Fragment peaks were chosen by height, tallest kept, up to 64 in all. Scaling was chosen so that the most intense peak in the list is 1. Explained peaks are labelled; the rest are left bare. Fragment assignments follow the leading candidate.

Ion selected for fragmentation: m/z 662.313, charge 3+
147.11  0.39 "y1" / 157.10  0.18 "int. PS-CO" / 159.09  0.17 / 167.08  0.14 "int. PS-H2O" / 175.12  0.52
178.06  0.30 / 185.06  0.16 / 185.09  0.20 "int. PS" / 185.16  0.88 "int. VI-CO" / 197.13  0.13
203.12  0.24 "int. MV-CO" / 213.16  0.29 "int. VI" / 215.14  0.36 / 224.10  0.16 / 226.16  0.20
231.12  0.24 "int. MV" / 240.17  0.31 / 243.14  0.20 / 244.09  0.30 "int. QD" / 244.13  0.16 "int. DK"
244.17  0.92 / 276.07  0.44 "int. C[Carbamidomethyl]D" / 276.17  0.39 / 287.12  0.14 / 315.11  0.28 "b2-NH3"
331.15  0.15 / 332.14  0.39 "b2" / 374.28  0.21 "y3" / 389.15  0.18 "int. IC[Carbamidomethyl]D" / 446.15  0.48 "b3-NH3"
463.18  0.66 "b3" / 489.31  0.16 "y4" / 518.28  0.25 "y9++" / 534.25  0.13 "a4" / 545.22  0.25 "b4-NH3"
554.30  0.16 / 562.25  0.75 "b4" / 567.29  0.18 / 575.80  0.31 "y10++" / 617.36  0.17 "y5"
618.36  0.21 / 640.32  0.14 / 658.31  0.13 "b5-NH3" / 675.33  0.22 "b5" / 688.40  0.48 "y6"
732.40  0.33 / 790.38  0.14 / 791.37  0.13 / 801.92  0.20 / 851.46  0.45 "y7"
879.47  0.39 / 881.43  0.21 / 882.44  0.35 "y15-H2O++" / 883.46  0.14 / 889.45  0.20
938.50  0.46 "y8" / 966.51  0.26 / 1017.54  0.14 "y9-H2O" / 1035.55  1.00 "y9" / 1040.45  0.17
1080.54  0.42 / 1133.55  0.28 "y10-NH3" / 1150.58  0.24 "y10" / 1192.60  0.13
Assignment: [Carbamyl]-C[Carbamidomethyl]KMVIC[Carbamidomethyl]DPSYAQDKVK (0.60); else C[Carbamidomethyl]K[Carbamyl]MVIC[Carbamidomethyl]DPSYAQDKVK (0.30)
Protein: Rab GDP dissociation inhibitor (DPMN_121140, A0A9D4GSZ6) | Residues: 278-293 | Precursor neutral mass: 1983.917 Da

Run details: The sample was taken from Dreissena polymorpha. Proteolysis: trypsin. Note that the instrument was Q Exactive.